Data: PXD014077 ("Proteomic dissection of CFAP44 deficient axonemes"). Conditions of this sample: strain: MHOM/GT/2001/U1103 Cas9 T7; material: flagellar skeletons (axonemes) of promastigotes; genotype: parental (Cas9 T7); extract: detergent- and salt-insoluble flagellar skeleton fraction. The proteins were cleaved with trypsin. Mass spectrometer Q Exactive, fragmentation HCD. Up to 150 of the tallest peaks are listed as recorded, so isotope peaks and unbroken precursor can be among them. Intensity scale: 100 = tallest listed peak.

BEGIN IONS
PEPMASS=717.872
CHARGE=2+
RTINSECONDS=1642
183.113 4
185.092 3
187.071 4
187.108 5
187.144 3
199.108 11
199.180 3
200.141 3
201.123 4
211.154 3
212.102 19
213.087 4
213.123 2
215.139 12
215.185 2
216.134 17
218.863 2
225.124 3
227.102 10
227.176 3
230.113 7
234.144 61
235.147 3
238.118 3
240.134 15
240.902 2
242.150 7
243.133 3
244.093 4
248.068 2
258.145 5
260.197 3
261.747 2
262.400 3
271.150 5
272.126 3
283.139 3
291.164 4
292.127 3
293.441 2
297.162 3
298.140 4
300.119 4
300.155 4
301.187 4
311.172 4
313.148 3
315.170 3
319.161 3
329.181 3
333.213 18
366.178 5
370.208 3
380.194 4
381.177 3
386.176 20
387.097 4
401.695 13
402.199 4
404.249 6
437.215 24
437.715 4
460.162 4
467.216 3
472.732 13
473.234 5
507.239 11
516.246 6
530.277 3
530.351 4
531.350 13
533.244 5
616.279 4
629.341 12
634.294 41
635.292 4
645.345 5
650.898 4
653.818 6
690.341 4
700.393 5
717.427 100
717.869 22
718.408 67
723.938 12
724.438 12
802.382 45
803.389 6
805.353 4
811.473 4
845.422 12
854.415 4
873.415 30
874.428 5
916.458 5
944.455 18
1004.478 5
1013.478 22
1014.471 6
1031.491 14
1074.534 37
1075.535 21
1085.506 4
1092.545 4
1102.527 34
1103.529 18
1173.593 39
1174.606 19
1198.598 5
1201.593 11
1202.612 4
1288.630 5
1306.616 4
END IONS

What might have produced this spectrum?
RNDFTPAAASAVSK
ID confidence: almost certain, 99%

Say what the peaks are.
187.11 internal-VS | 199.11 internal-TP | 212.10 internal-AAS-H2O | 216.13 y2-H2O | 230.11 internal-AAS | 234.14 y2 | 235.15 y2 iso1 | 240.13 internal-PAA | 258.15 internal-SAV | 271.15 b2 | 311.17 internal-PAAA | 329.18 internal-ASAV | 333.21 y3 | 386.18 b3 | 401.70 b7^2 | 402.20 b7^2 iso1 | 404.25 y4 | 437.22 b8^2 | 437.72 b8^2 iso1 | 472.73 b9^2 | 473.23 b9^2 iso1 | 507.24 b10-H2O^2 | 516.25 b10^2 | 533.24 b4 | 616.28 b5-H2O | 634.29 b5 | 635.29 b5 iso1 | 717.87 p^2 | 802.38 b7 | 803.39 b7 iso1 | 845.42 a8 | 873.42 b8 | 916.46 a9 | 944.46 b9 | 1013.48 b10-H2O | 1031.49 b10 | 1074.53 a11 | 1075.54 a11 iso1 | 1085.51 b11-NH3 | 1102.53 b11 | 1103.53 b11 iso1 | 1173.59 a12 | 1174.61 a12 iso1 | 1201.59 b12 | 1288.63 b13